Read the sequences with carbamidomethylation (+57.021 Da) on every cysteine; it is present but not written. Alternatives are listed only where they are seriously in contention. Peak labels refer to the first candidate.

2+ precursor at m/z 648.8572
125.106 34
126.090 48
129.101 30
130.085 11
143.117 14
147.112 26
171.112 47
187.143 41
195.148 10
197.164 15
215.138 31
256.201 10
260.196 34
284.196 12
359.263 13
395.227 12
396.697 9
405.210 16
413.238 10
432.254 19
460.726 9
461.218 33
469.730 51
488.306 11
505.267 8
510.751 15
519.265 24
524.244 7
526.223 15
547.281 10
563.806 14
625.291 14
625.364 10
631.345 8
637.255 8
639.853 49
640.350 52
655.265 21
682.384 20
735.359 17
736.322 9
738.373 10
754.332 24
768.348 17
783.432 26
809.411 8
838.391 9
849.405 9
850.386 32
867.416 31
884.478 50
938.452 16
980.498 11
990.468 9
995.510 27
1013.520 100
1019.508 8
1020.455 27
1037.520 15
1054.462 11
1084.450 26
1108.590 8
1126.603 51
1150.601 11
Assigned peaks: 1013.520 y9+ | 640.350 prec-NH3++ | 469.730 b8++ | 1126.603 y10+ | 884.478 y8+ | 639.853 prec-H2O++ | 171.112 b1+ | 260.196 y2+ | 461.218 b8-NH3++ | 129.101 y1-H2O+ | 995.510 y9-H2O+ | 147.112 y1+ | 783.432 y7+ | 519.265 b9++ | 682.384 y6+ | 938.452 b8+ | 405.210 b7++ | 510.751 b9-NH3++ | 1037.520 b9+ | 143.117 a1+ | 563.806 y10++ | 359.263 y3+ | 284.196 b2+ | 395.227 b3-H2O+ | 1150.601 b10+ | 130.085 y1-NH3+ | 488.306 y4+ | 413.238 b3+ | 256.201 a2+ | 625.364 y5+ | 396.697 b7-NH3++ | 460.726 b8-H2O++ | 1019.508 b9-H2O+ | 1108.590 y10-H2O+ | 809.411 b7+
Potential peptides:
- [+42.0106]-KLETTGHEVLK	90%
PTMs: acetylation on the N-terminus
Elemental formula: C57H97N15O19
Bonds covered: 10 of 10
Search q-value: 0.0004
Neutral mass: 1295.700 Da

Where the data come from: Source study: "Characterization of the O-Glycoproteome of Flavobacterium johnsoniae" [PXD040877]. Species: Flavobacterium johnsoniae UW101. Sample conditions: strain: UW101; material: soluble fraction; extract: SDS-PAGE gel bands, trypsin digest. The protein sample was treated with trypsin for digestion. The mass spectrometer was Orbitrap Fusion Lumos.